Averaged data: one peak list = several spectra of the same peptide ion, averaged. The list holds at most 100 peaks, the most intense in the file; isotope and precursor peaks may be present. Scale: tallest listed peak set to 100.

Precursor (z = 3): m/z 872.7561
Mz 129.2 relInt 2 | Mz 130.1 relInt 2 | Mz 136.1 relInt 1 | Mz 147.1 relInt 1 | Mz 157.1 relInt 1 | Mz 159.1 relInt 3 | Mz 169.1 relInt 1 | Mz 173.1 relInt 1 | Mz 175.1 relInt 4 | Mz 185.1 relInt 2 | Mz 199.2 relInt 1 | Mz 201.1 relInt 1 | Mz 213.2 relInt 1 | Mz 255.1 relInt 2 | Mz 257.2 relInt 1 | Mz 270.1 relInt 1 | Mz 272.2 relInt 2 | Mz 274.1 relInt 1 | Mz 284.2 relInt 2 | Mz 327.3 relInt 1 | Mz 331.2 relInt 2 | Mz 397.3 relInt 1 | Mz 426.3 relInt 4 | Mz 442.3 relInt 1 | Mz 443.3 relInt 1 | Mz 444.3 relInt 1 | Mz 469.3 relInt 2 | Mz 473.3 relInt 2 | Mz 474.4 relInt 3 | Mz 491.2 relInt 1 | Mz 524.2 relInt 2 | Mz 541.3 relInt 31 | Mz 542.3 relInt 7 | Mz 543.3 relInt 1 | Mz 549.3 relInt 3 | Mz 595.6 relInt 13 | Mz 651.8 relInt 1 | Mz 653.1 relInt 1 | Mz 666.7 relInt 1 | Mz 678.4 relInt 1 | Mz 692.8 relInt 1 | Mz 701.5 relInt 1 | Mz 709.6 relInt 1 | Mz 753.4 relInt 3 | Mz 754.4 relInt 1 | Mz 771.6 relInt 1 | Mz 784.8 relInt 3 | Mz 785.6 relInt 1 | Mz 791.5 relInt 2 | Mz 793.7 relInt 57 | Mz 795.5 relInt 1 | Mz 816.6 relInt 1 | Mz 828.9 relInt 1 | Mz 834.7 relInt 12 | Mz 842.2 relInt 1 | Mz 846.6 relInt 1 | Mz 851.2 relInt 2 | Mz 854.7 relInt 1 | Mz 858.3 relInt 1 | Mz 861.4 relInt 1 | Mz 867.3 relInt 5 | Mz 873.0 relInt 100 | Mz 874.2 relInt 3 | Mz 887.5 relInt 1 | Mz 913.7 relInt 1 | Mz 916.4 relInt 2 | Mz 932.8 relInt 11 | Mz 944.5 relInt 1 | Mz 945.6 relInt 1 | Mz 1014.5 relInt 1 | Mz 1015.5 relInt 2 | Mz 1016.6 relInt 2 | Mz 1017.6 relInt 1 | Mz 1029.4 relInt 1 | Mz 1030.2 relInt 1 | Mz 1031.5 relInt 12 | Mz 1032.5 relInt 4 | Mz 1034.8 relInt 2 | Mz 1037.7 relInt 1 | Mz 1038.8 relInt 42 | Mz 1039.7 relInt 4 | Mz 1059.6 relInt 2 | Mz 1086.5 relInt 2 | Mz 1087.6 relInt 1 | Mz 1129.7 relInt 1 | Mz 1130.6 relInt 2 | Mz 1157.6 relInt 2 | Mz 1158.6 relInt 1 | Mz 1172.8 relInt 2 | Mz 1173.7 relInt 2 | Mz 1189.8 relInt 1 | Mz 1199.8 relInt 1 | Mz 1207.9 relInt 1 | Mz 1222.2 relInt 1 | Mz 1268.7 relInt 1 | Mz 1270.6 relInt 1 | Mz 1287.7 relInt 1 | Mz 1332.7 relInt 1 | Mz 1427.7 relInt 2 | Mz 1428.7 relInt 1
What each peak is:
175.1  y1
549.3  y5
678.4  y6
791.5  y7
474.4  y8²⁺
595.6  y10²⁺
709.6  y12²⁺
793.7  y14²⁺
851.2  y15²⁺
932.8  y16²⁺
1038.8  y18²⁺
834.7  y22³⁺
272.2  b2
426.3  b4
541.3  b5
753.4  b7
916.4  b8
1031.5  b9
1427.7  b13
1034.8  b18²⁺
257.2  y2-NH3
1059.6  y9-NH3
1287.7  y11-NH3
255.1  b2-NH3
524.2  b5-NH3
136.1  immonium Y
542.3  b5 iso1
754.4  b7 iso1
1032.5  b9 iso1
1428.7  b13 iso1
Candidate: DRGPDPDYDPALDIERIESSTVR, probability 0.99
Mods: none
Theoretical neutral mass: 2615.2463 Da
Matched intensity: 54%
Cleavages seen: 14 of 22
Order not fixed by the main ion series: G3-P4, P6-D7, P10-A11, L12-D13, I14-E15, S19-V22

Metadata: Species of origin: Zea mays. Fragmentation used: HCD. Low-resolution MS/MS; allow 0.5 m/z on fragment masses.